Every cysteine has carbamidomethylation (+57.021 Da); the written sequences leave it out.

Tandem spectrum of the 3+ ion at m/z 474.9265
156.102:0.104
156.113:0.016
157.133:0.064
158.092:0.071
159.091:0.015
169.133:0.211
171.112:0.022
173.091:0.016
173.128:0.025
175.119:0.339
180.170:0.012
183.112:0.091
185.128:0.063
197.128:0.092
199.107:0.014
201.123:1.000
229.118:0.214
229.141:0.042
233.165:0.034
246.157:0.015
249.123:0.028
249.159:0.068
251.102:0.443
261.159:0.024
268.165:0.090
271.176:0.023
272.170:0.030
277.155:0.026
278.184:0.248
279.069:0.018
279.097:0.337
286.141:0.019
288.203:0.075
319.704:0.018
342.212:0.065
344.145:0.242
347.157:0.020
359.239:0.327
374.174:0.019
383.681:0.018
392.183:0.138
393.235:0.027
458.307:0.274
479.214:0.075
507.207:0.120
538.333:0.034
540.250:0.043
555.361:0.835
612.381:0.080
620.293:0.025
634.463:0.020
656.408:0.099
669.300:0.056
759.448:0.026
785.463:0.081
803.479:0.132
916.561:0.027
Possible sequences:
1. DIDYLFTPVALR, confident, 99%
Monoisotopic mass: 1421.7555 Da; Precursor error: +1.5 ppm; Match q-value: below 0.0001; Protein's organism: Ruegeria pomeroyi
Ion assignments: 175.119 is y1 +R, 288.203 is y2 +L, 359.239 is y3 +A, 458.307 is y4 +V, 555.361 is y5 +P, 278.184 is y5 2+, 656.408 is y6 +T, 803.479 is y7 +F, 916.561 is y8 +L, 229.118 is b2 +DI, 344.145 is b3 +D, 507.207 is b4 +Y, 620.293 is b5 +L, 158.092 is y1-NH3, 271.176 is y2-NH3, 342.212 is y3-NH3, 538.333 is y5-NH3, 319.704 is y6-H2O 2+, 785.463 is y7-H2O, 393.235 is y7-H2O 2+, 201.123 is a2, 479.214 is a4, 157.133 is int(AL-CO), 169.133 is int(PV-CO), 171.112 is int(VA), 185.128 is int(AL), 197.128 is int(PV), 199.107 is int(TP), 233.165 is int(LF-CO), 249.123 is int(FT), 249.159 is int(YL-CO), 251.102 is int(DY-CO), 261.159 is int(LF), 268.165 is int(PVA), 277.155 is int(YL), 279.097 is int(DY), 392.183 is int(IDY)

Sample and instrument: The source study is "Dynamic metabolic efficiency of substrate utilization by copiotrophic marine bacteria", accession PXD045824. The study's record names Alteromonas macleodii and Ruegeria pomeroyi DSS-3. Recorded for this sample: strain: DSS-3; material: cells; medium: glucose + acetate. The protein sample was treated with trypsin for digestion. Instrument for these spectra: Orbitrap Fusion.